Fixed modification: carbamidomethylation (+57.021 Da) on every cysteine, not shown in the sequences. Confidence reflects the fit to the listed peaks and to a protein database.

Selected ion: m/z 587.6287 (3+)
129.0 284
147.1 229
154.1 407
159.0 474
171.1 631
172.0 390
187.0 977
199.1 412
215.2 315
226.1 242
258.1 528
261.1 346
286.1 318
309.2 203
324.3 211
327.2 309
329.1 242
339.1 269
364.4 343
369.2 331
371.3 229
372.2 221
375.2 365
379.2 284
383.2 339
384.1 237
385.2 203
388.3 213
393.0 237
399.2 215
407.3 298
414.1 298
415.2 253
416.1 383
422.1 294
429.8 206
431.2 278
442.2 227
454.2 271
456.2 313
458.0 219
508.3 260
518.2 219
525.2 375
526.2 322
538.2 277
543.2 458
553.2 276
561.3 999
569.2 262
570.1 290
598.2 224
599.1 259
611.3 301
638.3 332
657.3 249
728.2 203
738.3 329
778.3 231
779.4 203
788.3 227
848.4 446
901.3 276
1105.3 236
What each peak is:
ion	m/z
y3 +DKL	375.2
y4 +W	561.3
y7 +ASE	848.4
y9++ +DA	518.2
y10++ +A	553.2
b2 +TI	215.2
b5 +EQA	543.2
b8++ +IAD	422.1
b4-H2O	454.2
b5-H2O	525.2
b6-H2O	638.3
a2	187.0
W immonium	159.0
Interpretation: TIEQAIADAASEWDKL
Confidence in the match: 0.90
Mods: none
Elemental formula: C77H121N19O28
Theoretical neutral mass: 1759.8628 Da
Error: +0.8 ppm
Explained intensity: 29%
Bond coverage: 8 of 15
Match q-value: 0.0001
Protein: Extracellular solute-binding protein, family 1 (Tery_1604, Q115E1)
Location: 410-425
Organism: Trichodesmium erythraeum

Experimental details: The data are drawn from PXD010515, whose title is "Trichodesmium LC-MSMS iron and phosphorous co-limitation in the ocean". Sample: Trichodesmium erythraeum IMS101. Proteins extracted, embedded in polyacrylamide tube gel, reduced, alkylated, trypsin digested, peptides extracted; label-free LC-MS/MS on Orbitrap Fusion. Conditions of this sample: strain: IMS101. Protein cleavage by trypsin. Mass spectrometer: Orbitrap Fusion. Low-resolution MS/MS; allow 0.5 m/z on fragment masses.